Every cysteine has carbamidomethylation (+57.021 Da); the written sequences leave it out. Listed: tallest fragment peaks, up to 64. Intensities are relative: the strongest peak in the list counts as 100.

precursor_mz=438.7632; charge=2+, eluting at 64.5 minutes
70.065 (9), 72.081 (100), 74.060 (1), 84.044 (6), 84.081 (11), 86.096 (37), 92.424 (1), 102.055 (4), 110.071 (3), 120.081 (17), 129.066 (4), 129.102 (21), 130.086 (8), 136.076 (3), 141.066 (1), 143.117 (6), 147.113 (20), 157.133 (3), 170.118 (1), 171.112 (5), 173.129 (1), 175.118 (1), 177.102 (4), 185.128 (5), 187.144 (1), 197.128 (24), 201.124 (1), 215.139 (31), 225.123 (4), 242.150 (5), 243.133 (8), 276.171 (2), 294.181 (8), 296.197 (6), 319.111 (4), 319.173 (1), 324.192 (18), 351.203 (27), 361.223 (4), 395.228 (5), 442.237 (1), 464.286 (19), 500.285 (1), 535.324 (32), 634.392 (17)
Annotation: imm. V 72.081 | imm. E-H2O 84.044 | imm. K-NH3 84.081 | imm. L/I 86.096 | a1 102.055 | imm. F 120.081 | y1-H2O 129.102 | y1-NH3 130.086 | internal-VA-CO 143.117 | y1 147.113 | internal-AL-CO 157.133 | internal-VA 171.112 | internal-AL 185.128 | a2 215.139 | b2-H2O 225.123 | internal-ALG 242.150 | b2 243.133 | y2-H2O 276.171 | y2 294.181 | b3-H2O 324.192 | y3 351.203 | b4-H2O 395.228 | y4 464.286 | y5 535.324 | y6 634.392
First choice: ELVALGFK (firm)
Theoretical neutral mass: 875.5117 Da; Precursor error: +0.2 ppm; Bond coverage: 6 of 7; Neutral mass: 875.512 Da; Residues whose order the peaks leave open: E1-L2

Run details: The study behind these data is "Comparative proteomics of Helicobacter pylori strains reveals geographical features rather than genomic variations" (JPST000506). The sample: organism: Helicobacter pylori. Digestion protease: trypsin.